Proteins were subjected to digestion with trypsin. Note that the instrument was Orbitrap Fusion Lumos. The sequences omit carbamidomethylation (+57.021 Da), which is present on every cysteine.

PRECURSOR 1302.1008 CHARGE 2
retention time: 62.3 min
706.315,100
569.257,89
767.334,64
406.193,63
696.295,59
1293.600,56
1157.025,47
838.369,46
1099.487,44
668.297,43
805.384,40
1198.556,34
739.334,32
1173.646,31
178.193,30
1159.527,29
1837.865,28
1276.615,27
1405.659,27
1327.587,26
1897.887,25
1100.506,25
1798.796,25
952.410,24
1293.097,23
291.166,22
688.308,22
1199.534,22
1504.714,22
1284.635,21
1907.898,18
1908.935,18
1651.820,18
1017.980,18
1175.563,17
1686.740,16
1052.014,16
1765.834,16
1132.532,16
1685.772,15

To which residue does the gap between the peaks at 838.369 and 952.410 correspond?
The observed gap, 114.041, agrees with the residue mass of asparagine (N), 114.043.

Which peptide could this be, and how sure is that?
GIDSEGHAANFVETEQIVHYN(+0.98)GSK (0.99)

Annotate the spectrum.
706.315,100 y6
569.257,89 y5
767.334,64 b8
406.193,63 y4
696.295,59 b7
1293.600,56 parent-NH3 2+
1157.025,47 b21 2+
838.369,46 b9
1099.487,44 b11
668.297,43 a7
805.384,40 y7
1198.556,34 b12
739.334,32 a8
1173.646,31 unassigned
178.193,30 unassigned
1159.527,29 y21 2+
1837.865,28 unassigned
1276.615,27 y11
1405.659,27 y12
1327.587,26 b13
1897.887,25 b18
1100.506,25 unassigned
1798.796,25 unassigned
952.410,24 b10
1293.097,23 parent-H2O 2+
291.166,22 y3
688.308,22 y6-H2O
1199.534,22 unassigned
1504.714,22 y13
1284.635,21 unassigned
1907.898,18 y17
1908.935,18 unassigned
1651.820,18 unassigned
1017.980,18 b19 2+
1175.563,17 y10
1686.740,16 unassigned
1052.014,16 unassigned
1765.834,16 y15
1132.532,16 unassigned
1685.772,15 unassigned

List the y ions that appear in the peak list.
y3, y4, y5, y6, y7, y10, y11, y12, y13, y15, y17 and y21.

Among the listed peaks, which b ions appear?
b7, b8, b9, b10, b11, b12, b13, b18, b19 and b21.

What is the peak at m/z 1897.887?
What appears at m/z 1897.887 is b18, namely the first 18 residues (GIDSEGHAANFVETEQIV), charge 1+.

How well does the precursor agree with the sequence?
Against the calculated m/z of 1302.1041, the error is -2.5 ppm.